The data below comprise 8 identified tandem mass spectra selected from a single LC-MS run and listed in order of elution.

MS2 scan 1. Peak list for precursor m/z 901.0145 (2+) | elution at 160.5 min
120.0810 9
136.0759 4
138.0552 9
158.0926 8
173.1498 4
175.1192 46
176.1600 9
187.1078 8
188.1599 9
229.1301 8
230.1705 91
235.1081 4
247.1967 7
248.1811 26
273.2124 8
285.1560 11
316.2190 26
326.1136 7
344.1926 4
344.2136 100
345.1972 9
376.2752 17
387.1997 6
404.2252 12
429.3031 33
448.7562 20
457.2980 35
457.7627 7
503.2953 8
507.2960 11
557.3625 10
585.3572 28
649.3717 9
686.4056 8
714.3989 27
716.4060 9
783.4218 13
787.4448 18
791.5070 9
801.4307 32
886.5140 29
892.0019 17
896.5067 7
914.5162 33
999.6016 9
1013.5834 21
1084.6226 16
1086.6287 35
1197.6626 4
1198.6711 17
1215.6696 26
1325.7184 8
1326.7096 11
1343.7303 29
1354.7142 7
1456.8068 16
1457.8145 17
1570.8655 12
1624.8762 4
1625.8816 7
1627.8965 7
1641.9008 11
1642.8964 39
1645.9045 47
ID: (+229.16)-NIQESIVANVVSAAR with an M+1 precursor
Estimated probability: 99%
Mods: a TMT 6/10/11-plex tag on the N-terminus
Marked peaks: 158.09 is y1-NH3, 175.12 is y1, 187.11 is VS internal, 229.13 is y2-NH3, 230.17 is cleaved tag, 285.16 is VAN internal, 316.22 is a1, 344.21 is b1, 387.20 is y4-NH3, 404.23 is y4, 429.30 is a2, 457.30 is b2, 503.30 is y5, 557.36 is a3, 585.36 is b3, 686.41 is a4, 714.40 is b4, 716.41 is y7, 783.42 is b5-H2O, 787.44 is y8, 801.43 is b5, 886.51 is y9, 892.00 is p-NH3^2+, 896.51 is b6-H2O, 914.52 is b6, 999.60 is y10, 1013.58 is b7, 1084.62 is b8, 1086.63 is y11, 1197.66 is y12-H2O, 1198.67 is b9, 1215.67 is y12, 1325.72 is y13-H2O, 1326.71 is y13-NH3, 1343.73 is y13, 1456.81 is y14, 1457.81 is y14 13C

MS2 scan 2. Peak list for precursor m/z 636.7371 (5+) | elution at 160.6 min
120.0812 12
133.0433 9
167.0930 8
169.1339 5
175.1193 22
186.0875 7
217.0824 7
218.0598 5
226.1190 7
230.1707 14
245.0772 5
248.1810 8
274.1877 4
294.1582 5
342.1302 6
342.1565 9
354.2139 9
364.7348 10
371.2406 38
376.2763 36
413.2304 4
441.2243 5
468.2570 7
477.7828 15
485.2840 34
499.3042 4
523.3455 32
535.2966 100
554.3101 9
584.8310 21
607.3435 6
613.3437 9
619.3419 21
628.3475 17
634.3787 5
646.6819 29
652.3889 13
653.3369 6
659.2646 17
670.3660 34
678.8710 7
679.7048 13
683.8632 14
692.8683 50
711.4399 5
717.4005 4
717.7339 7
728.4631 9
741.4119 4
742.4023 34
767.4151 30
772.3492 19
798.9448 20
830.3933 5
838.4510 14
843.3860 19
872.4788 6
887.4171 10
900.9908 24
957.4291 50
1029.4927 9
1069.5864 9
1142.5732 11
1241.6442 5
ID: (+229.16)-RATVAPEDVSEVIFGHVLAAGC(+57.02)GQNPVR with an M+1 precursor
Estimated probability: 99%
Mods: a TMT 6/10/11-plex tag on the N-terminus and carbamidomethylation on C22
Marked peaks: 120.08 is imm(F), 133.04 is imm(C(cam)), 175.12 is y1, 186.09 is GQ internal, 217.08 is SE internal, 218.06 is GC(+57.02) internal, 230.17 is cleaved tag, 245.08 is ED internal, 274.19 is y2, 294.16 is GHV internal, 342.13 is PED internal, 342.16 is FGH internal, 354.21 is y3-NH3, 364.73 is b5^2+, 371.24 is y3, 441.22 is FGHV internal, 468.26 is y4-NH3, 477.78 is b7^2+, 485.28 is y4, 535.30 is b8^2+, 584.83 is b9^2+, 613.34 is y5, 619.34 is b10-H2O^2+, 628.35 is b10^2+, 646.68 is b16^3+, 653.34 is y6-NH3, 670.37 is y6, 679.70 is b17^3+, 683.86 is b11-H2O^2+, 692.87 is b11^2+, 711.44 is b5-NH3, 717.40 is b18^3+, 717.73 is b18^3+ 13C, 728.46 is b5, 742.40 is b12^2+, 798.94 is b13^2+, 830.39 is y7, 872.48 is b14^2+, 887.42 is y8, 900.99 is b15^2+, 1029.49 is y10, 1069.59 is b8, 1142.57 is y11, 1241.64 is y12

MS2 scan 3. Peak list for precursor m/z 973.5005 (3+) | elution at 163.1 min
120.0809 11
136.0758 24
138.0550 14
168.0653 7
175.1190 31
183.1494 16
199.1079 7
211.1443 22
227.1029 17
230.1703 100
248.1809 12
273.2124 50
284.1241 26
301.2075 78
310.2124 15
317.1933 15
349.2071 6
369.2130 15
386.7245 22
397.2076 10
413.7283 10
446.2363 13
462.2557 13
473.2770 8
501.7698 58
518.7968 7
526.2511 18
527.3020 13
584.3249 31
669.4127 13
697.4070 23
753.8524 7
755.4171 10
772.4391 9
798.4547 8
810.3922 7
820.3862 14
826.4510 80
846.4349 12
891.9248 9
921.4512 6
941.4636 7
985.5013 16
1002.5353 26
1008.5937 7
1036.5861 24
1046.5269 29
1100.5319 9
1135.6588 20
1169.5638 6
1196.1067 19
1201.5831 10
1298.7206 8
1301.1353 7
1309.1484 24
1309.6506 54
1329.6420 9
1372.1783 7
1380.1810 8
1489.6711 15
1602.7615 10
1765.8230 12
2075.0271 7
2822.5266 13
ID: (+229.16)-APEGIEPLVYLC(+57.02)QTDTEAVREAAR with an M+1 precursor
Estimated probability: 99%
Mods: a TMT 6/10/11-plex tag on the N-terminus and carbamidomethylation on C12
Marked peaks: 136.08 is imm(Y), 175.12 is y1, 183.15 is PL-CO internal, 199.11 is PE-CO internal, 211.14 is PL internal, 227.10 is PE internal, 230.17 is cleaved tag, 273.21 is a1, 284.12 is PEG internal, 301.21 is b1, 310.21 is PLV internal, 317.19 is y3, 386.72 is y7^2+, 397.21 is PEGI internal, 446.24 is y4, 473.28 is PLVY internal, 501.77 is y9^2+, 526.25 is PEGIE internal, 527.30 is b3, 584.32 is b4, 669.41 is a5, 697.41 is b5, 753.85 is y13^2+, 755.42 is y7-NH3, 772.44 is y7, 798.45 is a6, 810.39 is y14^2+, 826.45 is b6, 891.92 is y15^2+, 941.46 is y16^2+, 985.50 is y9-NH3, 1002.54 is y9, 1008.59 is a8, 1036.59 is b8, 1046.53 is y18^2+, 1100.53 is y10-NH3, 1135.66 is b9, 1196.11 is y21^2+, 1201.58 is y11-NH3, 1298.72 is b10, 1309.15 is y23^2+, 1309.65 is y23^2+ 13C, 1329.64 is y12-NH3, 1489.67 is y13-NH3, 1602.76 is y14-NH3, 1765.82 is y15-NH3, 2075.03 is y18-NH3

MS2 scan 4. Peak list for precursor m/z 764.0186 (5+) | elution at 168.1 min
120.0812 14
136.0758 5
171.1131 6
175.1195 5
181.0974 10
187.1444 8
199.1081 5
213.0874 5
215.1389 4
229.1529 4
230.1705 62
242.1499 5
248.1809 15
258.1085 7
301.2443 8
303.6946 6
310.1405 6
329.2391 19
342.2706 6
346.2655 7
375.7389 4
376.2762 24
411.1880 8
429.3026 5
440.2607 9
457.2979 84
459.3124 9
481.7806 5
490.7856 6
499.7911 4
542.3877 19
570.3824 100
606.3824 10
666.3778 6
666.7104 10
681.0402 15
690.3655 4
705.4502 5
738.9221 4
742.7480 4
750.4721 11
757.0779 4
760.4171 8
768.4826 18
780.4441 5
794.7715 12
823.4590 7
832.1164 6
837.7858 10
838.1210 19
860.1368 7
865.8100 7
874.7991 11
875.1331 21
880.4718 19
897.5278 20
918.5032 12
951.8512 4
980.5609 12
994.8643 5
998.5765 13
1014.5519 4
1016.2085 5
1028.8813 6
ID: (+229.16)-VQLPTETLQELLDLHRDSEREAIEVFM(+15.99)K(+229.16) with an M+2 precursor
Estimated probability: 85%
Mods: a TMT 6/10/11-plex tag on the N-terminus, oxidation on M27 and a TMT 6/10/11-plex tag on K28
Marked peaks: 120.08 is imm(F), 171.11 is PT-CO internal, 181.10 is PT-H2O internal, 187.14 is TL-CO internal, 199.11 is PT internal, 215.14 is TL internal, 230.17 is cleaved tag, 242.15 is QL internal, 258.11 is QE internal, 301.24 is a1, 329.24 is b1, 376.28 is y1, 429.30 is a2, 457.30 is b2, 459.31 is y2-CH4SO, 542.39 is a3, 570.38 is b3, 606.38 is y3-CH4SO, 705.45 is y4-CH4SO, 750.47 is b5-H2O, 768.48 is b5, 897.53 is b6, 980.56 is b15^2+, 998.58 is b7

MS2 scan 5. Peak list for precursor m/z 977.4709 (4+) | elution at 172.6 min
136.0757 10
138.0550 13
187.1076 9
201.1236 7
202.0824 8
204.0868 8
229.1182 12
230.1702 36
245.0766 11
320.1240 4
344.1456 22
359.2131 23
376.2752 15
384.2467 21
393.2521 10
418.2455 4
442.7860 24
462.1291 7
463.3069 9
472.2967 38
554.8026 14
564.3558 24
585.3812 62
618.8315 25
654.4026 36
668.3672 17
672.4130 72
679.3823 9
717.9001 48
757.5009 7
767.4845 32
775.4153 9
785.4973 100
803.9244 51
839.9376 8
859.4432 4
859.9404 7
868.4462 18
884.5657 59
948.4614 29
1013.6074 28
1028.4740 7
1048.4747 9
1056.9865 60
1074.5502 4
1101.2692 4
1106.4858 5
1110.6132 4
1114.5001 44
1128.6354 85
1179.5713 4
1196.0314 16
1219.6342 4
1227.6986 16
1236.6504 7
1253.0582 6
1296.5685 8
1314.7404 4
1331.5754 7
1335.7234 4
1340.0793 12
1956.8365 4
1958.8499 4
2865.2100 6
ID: (+229.16)-ELISLVEDVSSNYDGC(+57.02)C(+57.02)EGDVVQC(+57.02)IRDTSK(+229.16) with an M+1 precursor
Estimated probability: 99%
Mods: a TMT 6/10/11-plex tag on the N-terminus, carbamidomethylation on C16, carbamidomethylation on C17, carbamidomethylation on C24 and a TMT 6/10/11-plex tag on K30
Marked peaks: 136.08 is imm(Y), 187.11 is VS internal, 201.12 is IS internal, 202.08 is SN internal, 229.12 is VE internal, 230.17 is cleaved tag, 245.08 is ED internal, 344.15 is VED internal, 359.21 is b1, 376.28 is y1, 418.25 is y5^2+, 462.13 is C(+57.02)EGD internal, 463.31 is y2, 472.30 is b2, 554.80 is y7^2+, 564.36 is y3, 585.38 is b3, 618.83 is y8^2+, 654.40 is b4-H2O, 668.37 is y9^2+, 672.41 is b4, 679.38 is y4, 717.90 is y10^2+, 757.50 is a5, 767.48 is b5-H2O, 775.42 is y11^2+, 785.50 is b5, 803.92 is y12^2+, 859.44 is y13-H2O^2+, 859.94 is y13-NH3^2+, 868.45 is y13^2+, 884.57 is b6, 948.46 is y14^2+, 1013.61 is b7, 1028.47 is y15^2+, 1048.47 is y16-NH3^2+, 1056.99 is y16^2+, 1114.50 is y17^2+, 1128.64 is b8, 1196.03 is y18^2+, 1219.63 is y8-NH3, 1227.70 is b9, 1236.65 is y8, 1253.06 is y19^2+, 1296.57 is y20^2+, 1314.74 is b10, 1331.58 is y21-NH3^2+, 1335.72 is y9, 1340.08 is y21^2+

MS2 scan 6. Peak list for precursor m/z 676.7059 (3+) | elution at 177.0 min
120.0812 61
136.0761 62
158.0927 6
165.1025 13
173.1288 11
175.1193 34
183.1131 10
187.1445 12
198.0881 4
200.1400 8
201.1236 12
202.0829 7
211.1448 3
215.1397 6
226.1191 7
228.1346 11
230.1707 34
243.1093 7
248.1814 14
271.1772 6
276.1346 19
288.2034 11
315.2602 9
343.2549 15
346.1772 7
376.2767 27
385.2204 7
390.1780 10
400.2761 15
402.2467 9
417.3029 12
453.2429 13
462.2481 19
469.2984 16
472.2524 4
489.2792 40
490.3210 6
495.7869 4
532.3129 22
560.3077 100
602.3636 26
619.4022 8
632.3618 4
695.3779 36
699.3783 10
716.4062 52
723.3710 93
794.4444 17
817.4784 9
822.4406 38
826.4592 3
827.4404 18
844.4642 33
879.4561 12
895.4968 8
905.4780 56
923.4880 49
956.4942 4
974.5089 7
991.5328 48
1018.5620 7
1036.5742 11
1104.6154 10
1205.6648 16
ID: (+229.16)-IGC(+57.02)YVTIFQNISNLR with an M+1 precursor
Estimated probability: 99%
Mods: a TMT 6/10/11-plex tag on the N-terminus and carbamidomethylation on C3
Marked peaks: 120.08 is imm(F), 136.08 is imm(Y), 158.09 is y1-NH3, 173.13 is VT-CO internal, 175.12 is y1, 183.11 is VT-H2O internal, 187.14 is TI-CO internal, 200.14 is NI-CO internal, 201.12 is VT internal, 202.08 is SN internal, 215.14 is TI internal, 228.13 is NI internal, 230.17 is cleaved tag, 243.11 is QN internal, 271.18 is y2-NH3, 276.13 is FQ internal, 288.20 is y2, 315.26 is a1, 343.25 is b1, 385.22 is y3-NH3, 390.18 is FQN internal, 400.28 is b2, 402.25 is y3, 472.25 is y4-NH3, 489.28 is y4, 532.31 is a3, 560.31 is b3, 602.36 is y5, 695.38 is a4, 699.38 is y6-NH3, 716.41 is y6, 723.37 is b4, 794.44 is a5, 822.44 is b5, 826.46 is y7-H2O, 827.44 is y7-NH3, 844.46 is y7, 895.50 is a6, 905.48 is b6-H2O, 923.49 is b6, 974.51 is y8-NH3, 991.53 is y8, 1018.56 is b7-H2O, 1036.57 is b7, 1104.62 is y9, 1205.66 is y10

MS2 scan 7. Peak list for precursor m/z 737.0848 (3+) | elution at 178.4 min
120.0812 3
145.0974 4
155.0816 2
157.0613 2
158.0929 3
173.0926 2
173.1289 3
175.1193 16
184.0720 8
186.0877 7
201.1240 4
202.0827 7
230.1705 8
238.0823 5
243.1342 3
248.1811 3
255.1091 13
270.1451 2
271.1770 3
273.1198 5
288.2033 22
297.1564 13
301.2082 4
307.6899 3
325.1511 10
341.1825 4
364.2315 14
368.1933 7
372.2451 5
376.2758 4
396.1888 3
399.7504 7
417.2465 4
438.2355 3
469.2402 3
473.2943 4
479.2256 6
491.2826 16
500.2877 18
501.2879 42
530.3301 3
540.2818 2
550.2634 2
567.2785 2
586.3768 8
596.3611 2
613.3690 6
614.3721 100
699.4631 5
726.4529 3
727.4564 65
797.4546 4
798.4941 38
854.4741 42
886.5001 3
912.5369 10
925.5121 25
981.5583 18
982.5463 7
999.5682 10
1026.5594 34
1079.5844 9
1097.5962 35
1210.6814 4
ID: (+229.16)-AAELIANSLATAGD(-18.01)GLIELR
Estimated probability: 85%
Mods: a TMT 6/10/11-plex tag on the N-terminus and dehydration on D14
Precursor mass error: +0.4 ppm
Marked peaks: 145.10 is AT-CO internal, 155.08 is AT-H2O internal, 158.09 is y1-NH3, 173.09 is AT internal, 173.13 is SL-CO internal, 175.12 is y1, 184.07 is NS-H2O internal, 186.09 is AN internal, 201.12 is SL internal, 202.08 is NS internal, 230.17 is cleaved tag, 243.13 is EL internal, 255.11 is ANS-H2O internal, 271.18 is y2-NH3, 273.12 is ANS internal, 288.20 is y2, 301.21 is b1, 325.15 is GD(-18.01)GL internal, 372.25 is b2, 417.25 is y3, 473.29 is a3, 501.29 is b3, 530.33 is y4, 586.38 is a4, 596.36 is b4-H2O, 614.37 is b4, 699.46 is a5, 727.46 is b5, 797.45 is y7, 798.49 is b6, 854.47 is y8, 912.54 is b7, 925.51 is y9, 981.56 is b8-H2O, 982.55 is b8-NH3, 999.57 is b8, 1026.56 is y10, 1079.58 is y11-H2O, 1097.60 is y11, 1210.68 is y12

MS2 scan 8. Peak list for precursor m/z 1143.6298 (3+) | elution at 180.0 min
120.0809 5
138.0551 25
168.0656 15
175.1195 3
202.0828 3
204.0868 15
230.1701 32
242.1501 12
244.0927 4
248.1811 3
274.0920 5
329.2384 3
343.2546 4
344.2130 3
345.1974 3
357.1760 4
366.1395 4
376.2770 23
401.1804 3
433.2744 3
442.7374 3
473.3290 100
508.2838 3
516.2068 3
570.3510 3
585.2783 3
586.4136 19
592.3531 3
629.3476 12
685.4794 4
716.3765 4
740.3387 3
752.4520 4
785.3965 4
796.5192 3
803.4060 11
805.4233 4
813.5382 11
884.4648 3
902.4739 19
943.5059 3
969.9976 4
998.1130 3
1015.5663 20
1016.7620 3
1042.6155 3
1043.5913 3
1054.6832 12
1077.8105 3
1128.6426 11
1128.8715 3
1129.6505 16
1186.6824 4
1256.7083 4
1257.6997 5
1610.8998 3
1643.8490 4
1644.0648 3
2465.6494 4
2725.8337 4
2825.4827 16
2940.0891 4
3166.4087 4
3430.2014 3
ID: (+229.16)-NEGVSSVLLGASNADQLMENIGAIQVLPK(+229.16) with an M+3 precursor
Estimated probability: 90%
Mods: a TMT 6/10/11-plex tag on the N-terminus and a TMT 6/10/11-plex tag on K29
Marked peaks: 202.08 is SN internal, 230.17 is cleaved tag, 242.15 is QL internal, 244.09 is DQ internal, 344.21 is b1, 357.18 is DQL internal, 376.28 is y1, 473.33 is y2, 586.41 is y3, 629.35 is b4, 685.48 is y4, 716.38 is b5, 785.40 is b6-H2O, 796.52 is y5-NH3, 803.41 is b6, 813.54 is y5, 884.46 is b7-H2O, 902.47 is b7, 1015.57 is b8, 1054.68 is y8, 1128.64 is b9, 1129.65 is b9 13C, 1256.71 is b11, 1643.85 is b15

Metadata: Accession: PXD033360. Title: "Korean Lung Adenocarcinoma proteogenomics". Species sampled: Homo sapiens. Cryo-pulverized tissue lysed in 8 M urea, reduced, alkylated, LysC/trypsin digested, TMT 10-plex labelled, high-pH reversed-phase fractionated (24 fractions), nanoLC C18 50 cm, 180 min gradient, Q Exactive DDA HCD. Proteolytic enzyme: trypsin. MS/MS on Q Exactive, fragmentation by HCD.